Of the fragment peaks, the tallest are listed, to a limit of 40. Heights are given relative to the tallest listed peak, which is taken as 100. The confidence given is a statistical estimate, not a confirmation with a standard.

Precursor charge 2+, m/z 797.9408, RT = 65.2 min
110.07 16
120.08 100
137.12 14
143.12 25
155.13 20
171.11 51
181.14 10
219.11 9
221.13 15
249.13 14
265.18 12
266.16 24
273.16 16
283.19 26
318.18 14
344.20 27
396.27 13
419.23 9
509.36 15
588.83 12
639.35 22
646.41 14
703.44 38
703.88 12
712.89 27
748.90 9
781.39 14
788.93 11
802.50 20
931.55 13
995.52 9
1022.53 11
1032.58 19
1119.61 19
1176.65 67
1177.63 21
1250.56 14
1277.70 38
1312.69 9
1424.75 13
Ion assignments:
110.07 H immonium
120.08 F immonium
137.12 y1-H2O
143.12 a2
155.13 y1
171.11 b2
219.11 internal AF
221.13 internal FT-CO
249.13 internal FT
265.18 y2-H2O
266.16 y2-NH3
283.19 y2
318.18 b3
396.27 y3
419.23 b4
509.36 y4
588.83 y11++
639.35 y12++
646.41 y5
703.44 y6
703.88 y13-H2O++
712.89 y13++
788.93 parent-H2O++
802.50 y7
931.55 y8
1032.58 y9
1176.65 y11
1277.70 y12
1312.69 b13
1424.75 y13
Proposed sequence: VAFTGSTEVGHLIQK[+8.0142]
Estimated probability: 99%
Modifications: a heavy SILAC label on K15
Theoretical neutral mass: 1593.8606 Da
Bond coverage: 12 of 14
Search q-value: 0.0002
Protein: Aldehyde dehydrogenase X, mitochondrial (ALDH1B1, P30837)
Position in protein: 258-272
Protein's organism: Homo sapiens

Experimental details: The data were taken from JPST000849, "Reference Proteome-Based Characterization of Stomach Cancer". Organism of origin: Homo sapiens. Experimental condition: strain: SNU-16; material: cells; health: stomach cancer; fraction: fraction 6. Proteins were subjected to digestion with trypsin. Fragmentation was carried out by HCD, with Q Exactive as the instrument.